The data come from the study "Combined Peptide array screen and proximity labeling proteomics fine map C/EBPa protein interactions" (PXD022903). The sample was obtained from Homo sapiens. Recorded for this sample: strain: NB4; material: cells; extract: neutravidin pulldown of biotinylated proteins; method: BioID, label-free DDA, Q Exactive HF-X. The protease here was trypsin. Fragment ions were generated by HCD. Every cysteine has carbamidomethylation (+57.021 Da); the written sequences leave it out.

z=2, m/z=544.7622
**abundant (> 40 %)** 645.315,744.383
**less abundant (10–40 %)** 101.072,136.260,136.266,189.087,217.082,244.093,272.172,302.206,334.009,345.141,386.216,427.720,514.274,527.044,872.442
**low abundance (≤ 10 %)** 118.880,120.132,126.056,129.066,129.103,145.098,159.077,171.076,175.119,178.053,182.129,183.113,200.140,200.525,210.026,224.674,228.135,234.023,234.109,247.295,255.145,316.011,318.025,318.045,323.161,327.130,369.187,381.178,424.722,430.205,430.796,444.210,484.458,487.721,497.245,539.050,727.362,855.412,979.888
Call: TDQVMQNPR
Chance of being right: 0.99
PTMs: none; Molecular formula: C43H73N15O16S; Share of listed intensity explained: 60%; Cleavages seen: 7 of 8; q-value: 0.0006; From protein: Nucleosome assembly protein 1-like 4 (NAP1L4, Q99733); Residues: 28-36; Precursor neutral mass: 1087.510 Da; Termini: one end was not made by the enzyme; Stretches of unproven order: T1-D2
Matched peaks: imm Q = 101.072, y(1) = 175.119, a(2) = 189.087, int QV-CO = 200.140, b(2) = 217.082, int QV = 228.135, int DQ = 244.093, y(2)-NH3 = 255.145, y(2) = 272.172, y(5)^2+ = 323.161, b(3)-H2O = 327.130, b(3) = 345.141, y(3)-NH3 = 369.187, y(3) = 386.216, b(4) = 444.210, y(4)-NH3 = 497.245, y(4) = 514.274, y(5) = 645.315, y(6)-NH3 = 727.362, y(6) = 744.383, y(7)-NH3 = 855.412, y(7) = 872.442